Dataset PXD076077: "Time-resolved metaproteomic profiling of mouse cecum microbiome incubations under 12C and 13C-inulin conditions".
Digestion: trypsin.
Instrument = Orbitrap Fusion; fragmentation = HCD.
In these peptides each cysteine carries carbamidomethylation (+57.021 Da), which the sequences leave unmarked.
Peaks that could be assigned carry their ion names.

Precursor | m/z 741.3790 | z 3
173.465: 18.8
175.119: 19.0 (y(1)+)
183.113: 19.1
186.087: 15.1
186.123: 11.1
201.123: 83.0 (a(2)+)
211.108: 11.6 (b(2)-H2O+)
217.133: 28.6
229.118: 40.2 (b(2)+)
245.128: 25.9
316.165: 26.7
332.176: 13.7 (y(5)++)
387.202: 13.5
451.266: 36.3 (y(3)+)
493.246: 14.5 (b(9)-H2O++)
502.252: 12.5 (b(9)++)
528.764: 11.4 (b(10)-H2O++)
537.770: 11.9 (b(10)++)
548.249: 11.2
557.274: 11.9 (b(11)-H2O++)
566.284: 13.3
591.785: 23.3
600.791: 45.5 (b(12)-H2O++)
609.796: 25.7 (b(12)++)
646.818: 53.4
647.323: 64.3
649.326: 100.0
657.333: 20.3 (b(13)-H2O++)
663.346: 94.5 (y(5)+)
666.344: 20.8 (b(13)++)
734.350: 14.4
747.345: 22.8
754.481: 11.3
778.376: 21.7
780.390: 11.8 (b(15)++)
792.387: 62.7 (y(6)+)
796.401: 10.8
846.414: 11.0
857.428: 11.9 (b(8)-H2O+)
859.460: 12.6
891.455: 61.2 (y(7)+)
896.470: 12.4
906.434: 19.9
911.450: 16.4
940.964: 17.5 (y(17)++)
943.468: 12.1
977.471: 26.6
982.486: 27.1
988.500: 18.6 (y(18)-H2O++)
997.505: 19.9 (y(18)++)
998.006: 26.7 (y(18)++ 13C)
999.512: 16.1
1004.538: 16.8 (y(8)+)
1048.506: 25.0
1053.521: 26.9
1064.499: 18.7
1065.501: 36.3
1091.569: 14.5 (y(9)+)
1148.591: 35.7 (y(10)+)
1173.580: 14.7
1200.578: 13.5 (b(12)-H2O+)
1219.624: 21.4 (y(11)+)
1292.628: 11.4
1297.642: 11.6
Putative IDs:
- EVLGTHTHQAGSLVEPDYLR (confidence 99%)
Elemental formula: C97H152N28O32
Calculated mass: 2221.1127 Da
Share of listed intensity explained: 50%
Neutral mass: 2221.115 Da
Order taken from the database: E1-V2, G4-Q9, P16-D17, Y18-L19